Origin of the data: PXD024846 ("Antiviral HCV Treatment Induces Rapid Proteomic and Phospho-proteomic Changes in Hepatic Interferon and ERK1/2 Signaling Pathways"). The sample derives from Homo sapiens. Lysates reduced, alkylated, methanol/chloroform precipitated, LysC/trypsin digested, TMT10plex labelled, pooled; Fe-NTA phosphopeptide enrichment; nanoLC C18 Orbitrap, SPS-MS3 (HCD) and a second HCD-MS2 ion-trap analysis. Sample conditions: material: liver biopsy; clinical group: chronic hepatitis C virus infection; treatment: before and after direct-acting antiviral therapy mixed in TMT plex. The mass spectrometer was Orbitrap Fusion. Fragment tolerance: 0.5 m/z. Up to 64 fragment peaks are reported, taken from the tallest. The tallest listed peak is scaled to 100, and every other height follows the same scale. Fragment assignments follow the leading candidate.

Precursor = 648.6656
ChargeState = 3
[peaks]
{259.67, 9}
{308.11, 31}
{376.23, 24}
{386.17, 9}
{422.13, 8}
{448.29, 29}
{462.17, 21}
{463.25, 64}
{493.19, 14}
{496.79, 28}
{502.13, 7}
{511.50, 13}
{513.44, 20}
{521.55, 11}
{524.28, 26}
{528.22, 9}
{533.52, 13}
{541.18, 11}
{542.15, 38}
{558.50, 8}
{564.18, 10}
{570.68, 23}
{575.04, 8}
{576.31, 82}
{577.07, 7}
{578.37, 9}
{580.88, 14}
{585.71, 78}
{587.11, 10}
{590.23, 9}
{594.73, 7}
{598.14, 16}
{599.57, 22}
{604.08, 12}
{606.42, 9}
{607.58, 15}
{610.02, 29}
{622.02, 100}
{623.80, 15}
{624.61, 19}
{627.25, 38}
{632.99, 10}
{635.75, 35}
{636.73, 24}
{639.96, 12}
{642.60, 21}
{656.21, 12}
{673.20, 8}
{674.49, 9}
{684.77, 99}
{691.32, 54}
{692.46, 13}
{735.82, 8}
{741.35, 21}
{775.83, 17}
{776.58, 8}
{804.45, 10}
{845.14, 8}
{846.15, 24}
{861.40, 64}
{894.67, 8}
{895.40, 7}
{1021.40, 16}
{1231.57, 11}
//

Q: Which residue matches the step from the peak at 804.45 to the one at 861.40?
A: Gap: 56.95 | Match: glycine (G) | Residue mass: 57.02

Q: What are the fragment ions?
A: 376.23 (y_1 +K[+229.1629]) | 463.25 (y_2 +S) | 576.31 (y_3 +L) | 691.32 (y_4 +D) | 804.45 (y_5 +L) | 861.40 (y_6 +G) | 1021.40 (y_7 +C[+57.0215]) | 511.50 (y_7^2) | 1231.57 (y_9 +PL) | 386.17 (b_1 +[+229.1629]-R) | 462.17 (b_5^2) | 542.15 (b_6^2 +C[+57.0215]) | 570.68 (b_7^2 +G) | 627.25 (b_8^2 +L) | 684.77 (b_9^2 +D) | 741.35 (b_10^2 +L) | 673.20 (y_4-H2O) | 422.13 (y_6-H2O^2) | 502.13 (y_7-H2O^2) | 528.22 (b_2-H2O) | 308.11 (b_3-H3PO4^2) | 493.19 (b_6-H3PO4^2) | 578.37 (b_8-H3PO4^2) | 635.75 (b_9-H3PO4^2) | 735.82 (b_11-H3PO4^2) | 775.83 (b_11-H2O^2) | 895.40 (a_5) | 642.60 (precursor-H2O^3)

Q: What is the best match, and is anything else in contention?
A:
* [+229.1629]-RC[+57.0215]S[+79.9663]PLC[+57.0215]GLDLSK[+229.1629], firm